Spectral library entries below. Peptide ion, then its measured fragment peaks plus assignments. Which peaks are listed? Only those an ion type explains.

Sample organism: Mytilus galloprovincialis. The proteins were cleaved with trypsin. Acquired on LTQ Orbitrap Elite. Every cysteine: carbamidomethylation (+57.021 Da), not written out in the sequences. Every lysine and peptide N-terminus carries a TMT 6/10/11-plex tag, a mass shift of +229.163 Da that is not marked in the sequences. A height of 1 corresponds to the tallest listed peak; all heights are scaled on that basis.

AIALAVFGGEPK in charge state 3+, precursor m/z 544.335
102.054:0.055 immonium E; 115.050:0.043 internal GG; 120.081:0.521 immonium F; 177.103:0.030 internal FG-CO; 187.072:0.032 internal GE;
205.097:0.087 internal FG; 230.170:0.416 whole tag; 237.168:0.036 y2²⁺; 262.119:0.083 internal FGG; 301.208:0.111 b1;
376.275:0.298 y1; 386.297:0.047 a2; 414.292:0.249 b2; 473.329:0.827 y2; 485.328:0.724 b3;
570.419:0.094 a4; 598.412:0.800 b4; 602.367:0.042 y3; 669.450:1.000 b5; 716.414:0.179 y5;
768.518:0.262 b6; 863.478:0.094 y6
Posterior probability: 0.99